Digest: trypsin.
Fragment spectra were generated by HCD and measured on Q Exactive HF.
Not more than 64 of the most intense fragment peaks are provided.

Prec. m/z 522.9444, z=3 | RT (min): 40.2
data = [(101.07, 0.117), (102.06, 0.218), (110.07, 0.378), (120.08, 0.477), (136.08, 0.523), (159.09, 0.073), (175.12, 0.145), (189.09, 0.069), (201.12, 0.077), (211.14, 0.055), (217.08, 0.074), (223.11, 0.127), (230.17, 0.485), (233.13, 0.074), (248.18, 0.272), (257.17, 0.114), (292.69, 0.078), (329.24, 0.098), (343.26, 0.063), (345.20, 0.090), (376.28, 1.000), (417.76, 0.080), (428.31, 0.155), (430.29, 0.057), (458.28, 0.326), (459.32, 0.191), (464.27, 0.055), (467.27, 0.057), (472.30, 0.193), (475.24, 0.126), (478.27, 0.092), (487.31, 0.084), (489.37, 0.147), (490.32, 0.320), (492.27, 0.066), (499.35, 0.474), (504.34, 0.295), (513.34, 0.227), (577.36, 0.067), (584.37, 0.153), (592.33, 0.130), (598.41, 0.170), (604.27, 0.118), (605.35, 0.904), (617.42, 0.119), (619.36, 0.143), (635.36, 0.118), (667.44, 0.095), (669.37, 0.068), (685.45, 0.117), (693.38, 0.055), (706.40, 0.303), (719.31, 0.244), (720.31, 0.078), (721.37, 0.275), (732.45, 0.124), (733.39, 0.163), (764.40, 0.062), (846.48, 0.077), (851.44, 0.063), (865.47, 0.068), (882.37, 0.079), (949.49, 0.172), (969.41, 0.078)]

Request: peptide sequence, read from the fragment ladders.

Precursor m/z 522.9444, charge 3+, neutral mass 1565.811 Da.

For the y series, read from the C-terminus and start from water plus a proton (19.018):
y1 175.12: +156.10 = R
y3 475.24: +300.12 = a gap that could be H + Y, or N + W
y5 719.31: +244.07 = a gap that could be D + E, or M(+15.99) + P
y6 882.37: +163.06 = Y
y7 969.41: +87.04 = S
From the last y ion to the intact peptide (MH+): 597.41 = an unassigned stretch

With a proton (1.007) as the starting point, the b ladder from the N-terminus reads:
b1 329.24: +328.23 = V with the terminal +229.16
b2 428.31: +99.07 = V
b3 499.35: +71.04 = A
b4 598.41: +99.06 = V
b5 685.45: +87.04 = S

So far the sequence reads [TMT6plex]-VVAVSY[244.07 Da][300.12 Da]R, with masses in place of the unread parts.

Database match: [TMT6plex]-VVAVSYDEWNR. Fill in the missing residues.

244.07 Da is DE, whose residues add up to 244.070.
300.12 Da is WN, whose residues add up to 300.122.
Its calculated mass is 1565.804 Da, and the precursor gives 1565.811.

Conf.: high
Assignments: imm. E (102.06), imm. Y (136.08), imm. W (159.09), y1 (175.12), whole tag (230.17), b1 (329.24), b2 (428.31), y3 (475.24), b3 (499.35), b4 (598.41), b5-H2O (667.44), b5 (685.45), y5 (719.31), y6 (882.37), y7 (969.41)
Likely interfering peptide: [TMT6plex]-LEYESFQC[Carbamidomethyl]GQQIK[TMT6plex] (4+, m/z 522.78): y1 (376.28), b2 (472.30), y3 (617.42), b3 (635.36), b4 (764.40), b5 (851.44)